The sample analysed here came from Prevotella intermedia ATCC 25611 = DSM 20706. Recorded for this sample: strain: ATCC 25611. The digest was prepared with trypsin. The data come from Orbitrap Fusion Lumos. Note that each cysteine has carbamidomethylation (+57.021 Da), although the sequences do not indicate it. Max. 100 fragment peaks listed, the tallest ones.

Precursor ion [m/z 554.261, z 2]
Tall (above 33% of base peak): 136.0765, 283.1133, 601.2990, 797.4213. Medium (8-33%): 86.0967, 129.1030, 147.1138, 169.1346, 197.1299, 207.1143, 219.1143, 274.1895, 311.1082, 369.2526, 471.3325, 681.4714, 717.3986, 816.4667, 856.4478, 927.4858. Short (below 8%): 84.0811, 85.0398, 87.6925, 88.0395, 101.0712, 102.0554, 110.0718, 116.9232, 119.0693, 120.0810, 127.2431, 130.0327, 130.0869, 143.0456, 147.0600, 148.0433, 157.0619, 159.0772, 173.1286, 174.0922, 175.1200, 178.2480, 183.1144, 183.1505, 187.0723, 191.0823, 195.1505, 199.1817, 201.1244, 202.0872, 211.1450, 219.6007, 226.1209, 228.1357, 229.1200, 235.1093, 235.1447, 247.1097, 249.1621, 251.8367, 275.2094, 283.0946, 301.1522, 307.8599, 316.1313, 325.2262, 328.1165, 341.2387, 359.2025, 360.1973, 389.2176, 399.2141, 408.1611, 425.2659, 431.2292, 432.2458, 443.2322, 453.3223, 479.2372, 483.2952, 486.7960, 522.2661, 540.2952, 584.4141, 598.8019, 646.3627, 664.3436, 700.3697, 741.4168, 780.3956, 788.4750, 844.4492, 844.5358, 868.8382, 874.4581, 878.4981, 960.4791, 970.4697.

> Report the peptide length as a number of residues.
9 residues in total.

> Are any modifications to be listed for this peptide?
Yes; oxidation on M1.

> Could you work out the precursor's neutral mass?
1106.507 Da, calculated as (m/z − 1.00728) × 2.

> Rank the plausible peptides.
M[+15.9949]YPVPDDVR (confidence 99%)

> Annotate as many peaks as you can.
{"797.42": "y7", "283.11": "a2", "136.08": "imm Y", "601.30": "y5", "274.19": "y2", "169.13": "int(PV-CO)", "197.13": "int(PV)", "311.11": "b2", "175.12": "y1", "700.37": "y6", "389.22": "y3", "522.27": "prec-CH4SO++", "399.21": "y7++", "408.16": "b3", "328.12": "int(PDD)", "360.20": "int(YPV)", "780.40": "y7-NH3", "960.48": "y8", "301.15": "y5++", "88.04": "imm D", "247.11": "b2-CH4SO", "443.23": "b4-CH4SO"}
Apparently also in the isolation window: KSAPVYAVYPIPVKK, 3+, precursor 554.00. Ions: y1 147.11, y2 275.21, y4 471.33, b5 483.30, y5 584.41, b6 646.36, y6 681.47, b7 717.40, b8 816.47, y7 844.54